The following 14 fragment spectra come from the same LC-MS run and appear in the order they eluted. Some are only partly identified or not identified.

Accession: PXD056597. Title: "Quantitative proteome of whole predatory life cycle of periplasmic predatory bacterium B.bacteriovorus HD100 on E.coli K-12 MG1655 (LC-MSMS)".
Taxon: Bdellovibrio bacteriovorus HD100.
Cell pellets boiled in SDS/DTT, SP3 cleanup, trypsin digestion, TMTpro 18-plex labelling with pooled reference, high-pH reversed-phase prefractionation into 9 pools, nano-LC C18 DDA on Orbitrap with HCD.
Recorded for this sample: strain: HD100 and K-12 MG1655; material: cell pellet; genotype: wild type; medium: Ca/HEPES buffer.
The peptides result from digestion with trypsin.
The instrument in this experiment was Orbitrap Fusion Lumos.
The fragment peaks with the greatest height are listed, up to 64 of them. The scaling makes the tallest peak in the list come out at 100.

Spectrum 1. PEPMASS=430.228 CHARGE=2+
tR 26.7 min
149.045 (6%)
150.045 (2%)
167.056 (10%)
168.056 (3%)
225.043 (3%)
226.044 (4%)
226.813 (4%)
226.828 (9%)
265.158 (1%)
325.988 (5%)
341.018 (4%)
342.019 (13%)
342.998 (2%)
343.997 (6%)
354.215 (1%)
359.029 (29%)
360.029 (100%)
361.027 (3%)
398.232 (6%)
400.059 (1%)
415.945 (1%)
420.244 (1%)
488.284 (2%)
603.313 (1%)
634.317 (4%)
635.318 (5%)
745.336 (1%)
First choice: no peptide assigned
Measured neutral mass: 858.441 Da

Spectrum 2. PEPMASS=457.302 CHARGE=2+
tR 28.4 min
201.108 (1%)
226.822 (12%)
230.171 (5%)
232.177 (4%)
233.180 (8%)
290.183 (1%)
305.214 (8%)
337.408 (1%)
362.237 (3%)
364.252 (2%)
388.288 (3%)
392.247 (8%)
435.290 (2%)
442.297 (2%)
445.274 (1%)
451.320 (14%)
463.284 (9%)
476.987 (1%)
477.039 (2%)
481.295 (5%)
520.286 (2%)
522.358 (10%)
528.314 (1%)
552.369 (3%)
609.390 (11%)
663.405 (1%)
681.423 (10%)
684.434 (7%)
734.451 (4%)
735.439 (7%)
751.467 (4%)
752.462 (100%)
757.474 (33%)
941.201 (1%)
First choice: not identified
Measured neutral mass: 912.589 Da

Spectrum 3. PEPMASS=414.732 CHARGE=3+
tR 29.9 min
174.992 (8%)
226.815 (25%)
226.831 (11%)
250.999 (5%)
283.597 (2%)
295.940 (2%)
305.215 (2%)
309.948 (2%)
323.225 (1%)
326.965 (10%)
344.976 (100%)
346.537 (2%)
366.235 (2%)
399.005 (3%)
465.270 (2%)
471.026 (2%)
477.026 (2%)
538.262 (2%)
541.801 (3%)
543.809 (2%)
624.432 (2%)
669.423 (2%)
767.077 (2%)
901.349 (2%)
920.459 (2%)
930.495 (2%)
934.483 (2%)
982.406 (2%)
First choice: not identified
Measured neutral mass: 1241.174 Da

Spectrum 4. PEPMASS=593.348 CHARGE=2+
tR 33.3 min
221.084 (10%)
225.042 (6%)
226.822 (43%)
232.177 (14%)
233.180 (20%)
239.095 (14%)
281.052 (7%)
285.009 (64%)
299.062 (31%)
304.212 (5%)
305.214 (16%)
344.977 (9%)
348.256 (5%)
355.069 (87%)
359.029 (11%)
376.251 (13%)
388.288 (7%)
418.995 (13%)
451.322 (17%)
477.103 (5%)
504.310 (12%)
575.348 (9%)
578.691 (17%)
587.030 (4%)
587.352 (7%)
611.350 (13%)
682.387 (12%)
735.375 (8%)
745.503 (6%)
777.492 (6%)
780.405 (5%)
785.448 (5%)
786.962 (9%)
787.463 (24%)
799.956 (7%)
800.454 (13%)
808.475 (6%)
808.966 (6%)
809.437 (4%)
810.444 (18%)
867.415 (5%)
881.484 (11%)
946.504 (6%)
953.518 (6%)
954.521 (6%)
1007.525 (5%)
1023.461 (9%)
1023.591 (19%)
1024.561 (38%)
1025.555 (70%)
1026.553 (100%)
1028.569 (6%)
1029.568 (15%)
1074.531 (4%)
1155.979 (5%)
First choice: not identified
Measured neutral mass: 1184.681 Da

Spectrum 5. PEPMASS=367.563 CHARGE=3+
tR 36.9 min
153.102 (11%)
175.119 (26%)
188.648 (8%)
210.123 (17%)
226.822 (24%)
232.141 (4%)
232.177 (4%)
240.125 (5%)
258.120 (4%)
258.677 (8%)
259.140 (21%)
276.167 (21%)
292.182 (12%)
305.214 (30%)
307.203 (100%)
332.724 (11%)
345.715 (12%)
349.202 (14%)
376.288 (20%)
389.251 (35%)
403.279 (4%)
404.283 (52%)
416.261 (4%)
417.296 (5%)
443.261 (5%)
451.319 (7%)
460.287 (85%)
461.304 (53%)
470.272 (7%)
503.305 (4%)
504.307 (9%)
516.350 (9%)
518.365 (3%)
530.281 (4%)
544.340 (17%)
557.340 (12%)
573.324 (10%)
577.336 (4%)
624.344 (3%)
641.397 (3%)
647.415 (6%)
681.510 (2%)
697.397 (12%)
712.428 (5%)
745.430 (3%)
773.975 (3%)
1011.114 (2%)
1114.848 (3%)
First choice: unidentified
Measured neutral mass: 1099.667 Da

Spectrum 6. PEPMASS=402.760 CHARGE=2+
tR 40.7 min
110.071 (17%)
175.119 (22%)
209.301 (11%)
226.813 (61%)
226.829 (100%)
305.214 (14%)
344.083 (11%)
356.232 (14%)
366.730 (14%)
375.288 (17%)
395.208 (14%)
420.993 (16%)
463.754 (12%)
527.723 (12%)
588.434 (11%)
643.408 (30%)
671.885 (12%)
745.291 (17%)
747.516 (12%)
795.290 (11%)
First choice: none found
Measured neutral mass: 803.505 Da

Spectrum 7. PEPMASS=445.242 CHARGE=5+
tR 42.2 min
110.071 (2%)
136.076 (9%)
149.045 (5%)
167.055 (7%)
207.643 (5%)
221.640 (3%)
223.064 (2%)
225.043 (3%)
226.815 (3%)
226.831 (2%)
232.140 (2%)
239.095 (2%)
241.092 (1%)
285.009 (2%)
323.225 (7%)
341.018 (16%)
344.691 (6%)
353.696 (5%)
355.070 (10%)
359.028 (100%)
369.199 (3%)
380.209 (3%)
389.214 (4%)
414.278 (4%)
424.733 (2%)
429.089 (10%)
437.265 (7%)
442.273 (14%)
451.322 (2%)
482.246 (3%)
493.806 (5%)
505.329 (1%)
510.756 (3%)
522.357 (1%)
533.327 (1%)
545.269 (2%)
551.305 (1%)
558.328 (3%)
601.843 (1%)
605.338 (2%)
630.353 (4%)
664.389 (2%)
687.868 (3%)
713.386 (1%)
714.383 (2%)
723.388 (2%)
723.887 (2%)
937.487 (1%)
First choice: no confident match
Measured neutral mass: 2221.174 Da

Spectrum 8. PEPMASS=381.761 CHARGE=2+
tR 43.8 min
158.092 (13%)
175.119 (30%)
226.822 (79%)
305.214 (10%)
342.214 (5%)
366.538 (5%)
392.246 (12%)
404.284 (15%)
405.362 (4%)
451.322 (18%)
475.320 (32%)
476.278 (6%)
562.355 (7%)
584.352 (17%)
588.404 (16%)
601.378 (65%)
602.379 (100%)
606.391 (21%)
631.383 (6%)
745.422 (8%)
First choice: unknown
Measured neutral mass: 761.507 Da

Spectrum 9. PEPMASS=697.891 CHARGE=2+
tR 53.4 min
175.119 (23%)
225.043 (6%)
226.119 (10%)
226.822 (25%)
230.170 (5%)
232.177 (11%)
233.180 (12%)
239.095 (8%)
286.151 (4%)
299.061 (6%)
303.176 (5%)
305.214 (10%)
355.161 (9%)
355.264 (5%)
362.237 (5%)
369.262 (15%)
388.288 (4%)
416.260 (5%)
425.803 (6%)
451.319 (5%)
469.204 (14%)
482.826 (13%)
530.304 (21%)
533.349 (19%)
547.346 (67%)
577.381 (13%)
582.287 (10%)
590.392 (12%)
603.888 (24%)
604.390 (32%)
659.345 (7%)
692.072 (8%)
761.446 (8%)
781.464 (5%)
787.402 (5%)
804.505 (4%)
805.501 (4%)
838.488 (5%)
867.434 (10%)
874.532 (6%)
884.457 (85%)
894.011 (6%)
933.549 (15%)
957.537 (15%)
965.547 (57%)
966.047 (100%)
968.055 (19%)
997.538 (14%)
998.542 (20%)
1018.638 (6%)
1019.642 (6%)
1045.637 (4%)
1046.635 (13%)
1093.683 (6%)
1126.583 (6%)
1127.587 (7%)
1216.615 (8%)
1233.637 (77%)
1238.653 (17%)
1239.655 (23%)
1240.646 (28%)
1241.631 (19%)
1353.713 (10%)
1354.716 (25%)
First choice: (tmtpro)-GVTAAGLQSMR
Probability correct: 60%
Measured neutral mass: 1393.767 Da
Ion assignments:
y1 175.12
b1 362.24
b6 761.45
b7 874.53
whole tag 305.21
Further peaks fit a co-eluting peptide: (tmtpro)-K(tmtpro)LNEIPQENIQR [z=3] - y2 303.18, y3 416.26, y4 530.30, y5 659.35, y6 787.40, y7 884.46, y8 997.54, b4 1093.68, y9 1126.58, y11 1353.71

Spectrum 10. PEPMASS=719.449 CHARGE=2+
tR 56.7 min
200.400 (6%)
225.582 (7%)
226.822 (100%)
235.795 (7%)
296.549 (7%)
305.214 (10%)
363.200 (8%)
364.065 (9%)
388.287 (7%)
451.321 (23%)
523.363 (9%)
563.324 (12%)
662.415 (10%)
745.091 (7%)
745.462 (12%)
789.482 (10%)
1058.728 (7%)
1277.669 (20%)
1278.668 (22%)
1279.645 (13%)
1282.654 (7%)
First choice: no peptide assigned
Measured neutral mass: 1436.883 Da

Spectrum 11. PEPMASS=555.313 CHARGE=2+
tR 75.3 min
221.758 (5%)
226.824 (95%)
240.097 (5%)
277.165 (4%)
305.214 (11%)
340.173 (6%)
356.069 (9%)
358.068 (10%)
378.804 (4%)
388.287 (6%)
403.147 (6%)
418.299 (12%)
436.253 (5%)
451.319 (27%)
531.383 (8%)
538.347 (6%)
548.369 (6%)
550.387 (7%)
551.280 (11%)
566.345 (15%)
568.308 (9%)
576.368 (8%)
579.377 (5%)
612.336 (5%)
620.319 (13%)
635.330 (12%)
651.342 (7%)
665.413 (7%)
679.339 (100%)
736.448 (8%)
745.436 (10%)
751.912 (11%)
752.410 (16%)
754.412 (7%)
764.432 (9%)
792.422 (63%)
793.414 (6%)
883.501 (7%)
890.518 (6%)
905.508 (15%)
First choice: (ac)-M(ox)AIADVK(tmtpro)
Probability correct: 70%
Measured neutral mass: 1108.611 Da
Ion assignments:
y1 451.32
y2 550.39
y3 665.41
y4 736.45
whole tag 305.21

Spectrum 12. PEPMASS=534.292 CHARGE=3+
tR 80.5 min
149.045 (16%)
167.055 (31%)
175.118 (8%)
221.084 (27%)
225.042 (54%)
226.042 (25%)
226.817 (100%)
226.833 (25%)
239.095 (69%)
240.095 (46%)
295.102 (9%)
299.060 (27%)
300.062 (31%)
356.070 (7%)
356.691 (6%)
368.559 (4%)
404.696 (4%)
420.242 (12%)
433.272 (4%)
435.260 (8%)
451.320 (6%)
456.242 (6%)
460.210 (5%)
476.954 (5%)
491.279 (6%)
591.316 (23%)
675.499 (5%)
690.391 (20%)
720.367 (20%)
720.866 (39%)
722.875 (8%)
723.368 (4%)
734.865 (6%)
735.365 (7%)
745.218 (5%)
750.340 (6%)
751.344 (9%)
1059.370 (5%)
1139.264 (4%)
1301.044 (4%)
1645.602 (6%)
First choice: unidentified
Measured neutral mass: 1599.854 Da

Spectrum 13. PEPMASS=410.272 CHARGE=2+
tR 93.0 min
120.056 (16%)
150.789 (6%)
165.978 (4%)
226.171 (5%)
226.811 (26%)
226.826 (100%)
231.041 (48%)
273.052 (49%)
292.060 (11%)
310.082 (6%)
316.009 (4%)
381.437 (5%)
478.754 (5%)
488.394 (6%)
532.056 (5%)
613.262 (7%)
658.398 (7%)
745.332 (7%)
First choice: none found
Measured neutral mass: 818.529 Da

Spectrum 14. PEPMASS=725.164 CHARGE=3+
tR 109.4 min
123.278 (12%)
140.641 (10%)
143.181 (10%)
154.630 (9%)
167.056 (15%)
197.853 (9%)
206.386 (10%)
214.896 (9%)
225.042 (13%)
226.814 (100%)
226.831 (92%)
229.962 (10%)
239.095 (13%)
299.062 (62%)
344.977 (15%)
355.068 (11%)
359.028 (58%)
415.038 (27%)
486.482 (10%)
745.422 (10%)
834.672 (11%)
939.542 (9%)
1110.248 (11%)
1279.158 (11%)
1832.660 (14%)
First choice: none found
Measured neutral mass: 2172.470 Da